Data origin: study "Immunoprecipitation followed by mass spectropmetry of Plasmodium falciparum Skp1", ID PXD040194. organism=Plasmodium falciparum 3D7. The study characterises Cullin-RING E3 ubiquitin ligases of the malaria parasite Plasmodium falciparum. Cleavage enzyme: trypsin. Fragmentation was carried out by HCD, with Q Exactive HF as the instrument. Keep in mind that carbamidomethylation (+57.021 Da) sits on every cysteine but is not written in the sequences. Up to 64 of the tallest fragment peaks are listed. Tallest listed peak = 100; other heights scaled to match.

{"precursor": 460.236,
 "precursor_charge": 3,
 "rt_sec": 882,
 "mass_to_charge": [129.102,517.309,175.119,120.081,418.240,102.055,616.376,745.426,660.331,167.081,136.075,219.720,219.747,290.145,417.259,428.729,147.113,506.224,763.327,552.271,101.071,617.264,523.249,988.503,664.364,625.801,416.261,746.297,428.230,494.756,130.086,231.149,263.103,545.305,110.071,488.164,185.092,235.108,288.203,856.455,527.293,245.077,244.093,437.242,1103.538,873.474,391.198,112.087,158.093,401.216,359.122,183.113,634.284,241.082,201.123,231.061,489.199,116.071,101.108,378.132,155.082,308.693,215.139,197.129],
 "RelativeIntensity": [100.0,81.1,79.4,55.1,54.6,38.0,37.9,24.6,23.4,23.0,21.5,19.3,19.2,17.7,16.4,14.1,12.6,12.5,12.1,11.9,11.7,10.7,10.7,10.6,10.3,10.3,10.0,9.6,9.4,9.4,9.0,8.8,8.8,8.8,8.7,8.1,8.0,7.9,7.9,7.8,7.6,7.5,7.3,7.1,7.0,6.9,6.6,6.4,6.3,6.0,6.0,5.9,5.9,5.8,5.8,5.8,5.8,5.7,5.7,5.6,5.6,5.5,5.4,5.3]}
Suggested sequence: KFDDQEVVKDR
Reliability: confident
Next best: none found
Modified residues: none
Formula: C59H95N17O21
Matched intensity: 62%
Source protein: Endoplasmic reticulum chaperone BIP (PF3D7_0917900, Q8I2X4)
Location: 101-111
Protein's organism: Plasmodium falciparum
Residues whose order the peaks leave open: none
Fragment matches:
y1	175.119
y2	290.145
y3	418.240
y4	517.309
y5	616.376
y5²⁺	308.693
y6	745.426
y7	873.474
y7²⁺	437.242
y8	988.503
y8²⁺	494.756
y9	1103.538
y9²⁺	552.271
y10²⁺	625.801
b3	391.198
b4	506.224
b5	634.284
b6	763.327
y1-NH3	158.093
y3-NH3	401.216
y7-NH3	856.455
y7-NH3²⁺	428.729
b4-NH3	489.199
b5-NH3	617.264
b6-NH3	746.297
a1	101.108
int. DD	231.061
int. FD-CO	235.108
int. DQ	244.093
int. FD	263.103
int. DDQ	359.122
int. FDD	378.132
int. DDQE	488.164
Q immonium	101.071
E immonium	102.055
R-NH3 immonium	112.087
F immonium	120.081